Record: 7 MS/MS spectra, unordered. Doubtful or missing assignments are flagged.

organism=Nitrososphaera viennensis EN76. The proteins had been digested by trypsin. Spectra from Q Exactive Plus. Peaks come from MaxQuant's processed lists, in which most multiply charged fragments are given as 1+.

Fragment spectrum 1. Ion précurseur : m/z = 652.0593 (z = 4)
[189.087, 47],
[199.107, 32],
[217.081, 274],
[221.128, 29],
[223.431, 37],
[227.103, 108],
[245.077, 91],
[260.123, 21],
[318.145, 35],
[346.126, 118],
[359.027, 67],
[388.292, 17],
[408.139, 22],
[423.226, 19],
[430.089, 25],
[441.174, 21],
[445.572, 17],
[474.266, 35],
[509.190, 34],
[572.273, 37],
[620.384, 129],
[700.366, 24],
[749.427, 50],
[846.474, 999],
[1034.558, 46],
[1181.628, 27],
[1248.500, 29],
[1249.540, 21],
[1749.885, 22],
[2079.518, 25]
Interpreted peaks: 388.292 y_3 +LKK | 620.384 y_5 +MT | 749.427 y_6 +E | 846.474 y_7 +P | 474.266 y_8(2+) +T | 1034.558 y_9 +S | 1181.628 y_10 +F | 260.123 b_3 +SAT | 189.087 int. ST | 199.107 int. TP | 217.081 int. TD | 227.103 int. PE | 245.077 int. DE | 346.126 int. TDE | 408.139 int. DEY | 509.190 int. TDEY | 572.273 int. PEMTL
Best candidate: SATDEYMSTHSLTFSTPEMTLKK, fairly high
PTMs: none
Calculated monoisotopic mass: 2604.2088 Da
Protein: Zinc-ribbon domain-containing protein (NVIE_022590, A0A060HSS6)
Location: 9-31

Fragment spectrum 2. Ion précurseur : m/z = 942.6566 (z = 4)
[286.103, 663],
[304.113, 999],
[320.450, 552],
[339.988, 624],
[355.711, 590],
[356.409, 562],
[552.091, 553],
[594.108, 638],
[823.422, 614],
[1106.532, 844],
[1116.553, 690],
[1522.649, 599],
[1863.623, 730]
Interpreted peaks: 1106.532 y_10 | 304.113 b_3 +STD | 286.103 b_3-18
Best candidate: STDFPGDDYDVVAFFDC(+57.02)LHDMVDPYGAAAHTYR, low

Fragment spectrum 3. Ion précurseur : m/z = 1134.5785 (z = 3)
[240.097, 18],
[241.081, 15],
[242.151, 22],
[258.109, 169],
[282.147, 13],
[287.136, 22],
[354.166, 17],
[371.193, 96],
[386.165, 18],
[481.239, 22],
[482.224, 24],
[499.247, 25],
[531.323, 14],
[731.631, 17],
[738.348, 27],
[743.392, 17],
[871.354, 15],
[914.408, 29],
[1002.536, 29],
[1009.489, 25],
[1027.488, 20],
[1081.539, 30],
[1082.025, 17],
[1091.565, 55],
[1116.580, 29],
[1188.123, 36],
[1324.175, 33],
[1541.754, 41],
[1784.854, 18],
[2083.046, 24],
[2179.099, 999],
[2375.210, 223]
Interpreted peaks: 531.323 y_4 | 1002.536 y_8 | 1116.580 y_9 +N | 1541.754 y_12 +FMF | 1784.854 y_14 +KD | 2179.099 y_18 | 2375.210 y_20 +PV | 1188.123 y_20(2+) | 258.109 b_2 +QE | 371.193 b_3 +I | 499.247 b_4 +Q | 914.408 b_8 | 1027.488 b_9 +I | 1081.539 y_18-17(2+) | 240.097 b_2-18 | 241.081 b_2-17 | 354.166 b_3-17 | 481.239 b_4-18 | 482.224 b_4-17 | 738.348 b_6-18 | 1009.489 b_9-18 | 242.151 int. IQ | 282.147 int. PPS | 287.136 int. QTG | 386.165 int. QEQ
Best candidate: QEIQEQTGIPVPPSIKDFMFNGWLDEVRK, fairly high
PTMs: none
Calculated monoisotopic mass: 3400.7126 Da
Protein: Putative fumarylacetoacetate hydrolase (NVIE_008040, A0A060HI98)
Location: 29-57

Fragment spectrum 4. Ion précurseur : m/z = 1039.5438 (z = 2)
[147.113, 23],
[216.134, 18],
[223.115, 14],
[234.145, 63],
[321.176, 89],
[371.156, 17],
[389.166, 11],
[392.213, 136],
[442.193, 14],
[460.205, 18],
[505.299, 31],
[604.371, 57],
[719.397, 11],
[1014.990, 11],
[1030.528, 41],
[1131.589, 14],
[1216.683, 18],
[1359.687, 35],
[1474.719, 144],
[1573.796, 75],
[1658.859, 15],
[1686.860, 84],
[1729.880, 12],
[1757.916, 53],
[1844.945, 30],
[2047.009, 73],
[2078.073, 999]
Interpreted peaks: 147.113 y_1 +K | 234.145 y_2 +S | 321.176 y_3 +S | 392.213 y_4 +A | 505.299 y_5 +I | 604.371 y_6 +V | 719.397 y_7 +D | 1216.683 y_11 | 389.166 b_4 | 460.205 b_5 +A | 1131.589 b_11 | 1359.687 b_13 +ID | 1474.719 b_14 +D | 1573.796 b_15 +V | 1686.860 b_16 +I | 1757.916 b_17 +A | 1844.945 b_18 +S | 216.134 y_2-18 | 371.156 b_4-18 | 442.193 b_5-18 | 1030.528 prec-18(2+) | 2078.073 prec
Best candidate: SATEAASMILRIDDVIASSK, high
PTMs: none
Calculated monoisotopic mass: 2077.0725 Da
Protein: Archaeal thermosome (thsA, A0A060HVX6)
Location: 511-530

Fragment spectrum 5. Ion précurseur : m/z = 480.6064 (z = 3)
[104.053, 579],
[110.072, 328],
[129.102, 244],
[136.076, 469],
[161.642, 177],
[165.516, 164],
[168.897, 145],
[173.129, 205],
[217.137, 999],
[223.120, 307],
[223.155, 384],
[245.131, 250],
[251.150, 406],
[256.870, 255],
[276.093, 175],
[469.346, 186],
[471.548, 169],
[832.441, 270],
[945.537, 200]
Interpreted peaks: 832.441 y_7 | 945.537 y_8 +I | 245.131 b_2 +MI | 217.137 a_2 | 223.155 int. IH-28 | 251.150 int. IH | 104.053 immonium M | 110.072 immonium H
Best candidate: MIIHIIDSVKDR, fairly high
PTMs: none
Calculated monoisotopic mass: 1438.7966 Da
Protein: Aspartate--tRNA(Asp/Asn) ligase (aspS2, A0A060HJF1)
Location: 299-310

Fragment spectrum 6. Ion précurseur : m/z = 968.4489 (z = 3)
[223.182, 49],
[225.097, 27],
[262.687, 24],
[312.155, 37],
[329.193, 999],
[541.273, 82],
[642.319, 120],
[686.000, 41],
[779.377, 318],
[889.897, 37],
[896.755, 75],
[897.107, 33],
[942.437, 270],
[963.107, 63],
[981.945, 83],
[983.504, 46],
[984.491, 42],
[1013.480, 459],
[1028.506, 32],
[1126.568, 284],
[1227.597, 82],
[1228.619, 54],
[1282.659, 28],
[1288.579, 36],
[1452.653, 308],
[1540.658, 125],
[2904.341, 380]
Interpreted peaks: 329.193 y_3 +GPR | 541.273 y_5 +PD | 642.319 y_6 +T | 779.377 y_7 +H | 942.437 y_8 +Y | 1013.480 y_9 +A | 1126.568 y_10 +L | 1227.597 y_11 +T | 1452.653 b_12 | 225.097 int. SH
Best candidate: TDYPNRDDTNFLSHTLAYHTPDGPR, fairly high
PTMs: none
Calculated monoisotopic mass: 2902.3270 Da
Protein: succinate dehydrogenase (sdhA, A0A060HMQ1)
Location: 528-552

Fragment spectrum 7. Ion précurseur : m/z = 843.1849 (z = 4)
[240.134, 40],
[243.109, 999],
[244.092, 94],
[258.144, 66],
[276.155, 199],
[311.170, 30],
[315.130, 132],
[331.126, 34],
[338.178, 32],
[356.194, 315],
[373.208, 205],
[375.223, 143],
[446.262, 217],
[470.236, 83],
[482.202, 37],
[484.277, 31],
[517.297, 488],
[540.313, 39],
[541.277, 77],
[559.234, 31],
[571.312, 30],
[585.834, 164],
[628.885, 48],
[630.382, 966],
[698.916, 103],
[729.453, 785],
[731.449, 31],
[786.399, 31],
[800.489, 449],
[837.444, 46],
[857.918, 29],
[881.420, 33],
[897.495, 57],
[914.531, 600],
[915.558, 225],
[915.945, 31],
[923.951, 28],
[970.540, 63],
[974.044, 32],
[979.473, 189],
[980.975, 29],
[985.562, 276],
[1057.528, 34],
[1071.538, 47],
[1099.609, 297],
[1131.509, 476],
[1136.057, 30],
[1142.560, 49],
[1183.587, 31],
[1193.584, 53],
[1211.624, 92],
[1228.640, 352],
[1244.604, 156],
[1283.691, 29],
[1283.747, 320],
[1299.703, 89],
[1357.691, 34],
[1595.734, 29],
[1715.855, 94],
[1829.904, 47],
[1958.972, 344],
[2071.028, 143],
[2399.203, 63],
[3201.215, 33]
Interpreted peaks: 276.155 y_2 +EK | 375.223 y_3 +V | 446.262 y_4 +A | 517.297 y_5 +A | 630.382 y_6 +I | 729.453 y_7 +V | 800.489 y_8 +A | 914.531 y_9 +N | 985.562 y_10 +A | 1099.609 y_11 +N | 1228.640 y_12 +E | 1299.703 y_13 +A | 243.109 b_2 +NQ | 356.194 b_3 +L | 470.236 b_4 +N | 541.277 b_5 +A | 970.540 b_9 | 1829.904 b_17 | 979.473 b_18(2+) +Q | 2071.028 b_19 +L | 1071.538 b_20(2+) +A | 1136.057 b_21(2+) +E | 258.144 y_2-18 | 897.495 y_9-17 | 484.277 y_10-18(2+) | 1211.624 y_12-17 | 338.178 b_3-18 | 244.092 int. DQ | 315.130 int. AEN
Best candidate: NQLNASTKIGDEKLSDDQLAENANAVIAAVEK, high
PTMs: none
Calculated monoisotopic mass: 3368.7060 Da
Protein: Large ribosomal subunit protein uL1 (rpl1p, A0A060HL59)
Location: 168-199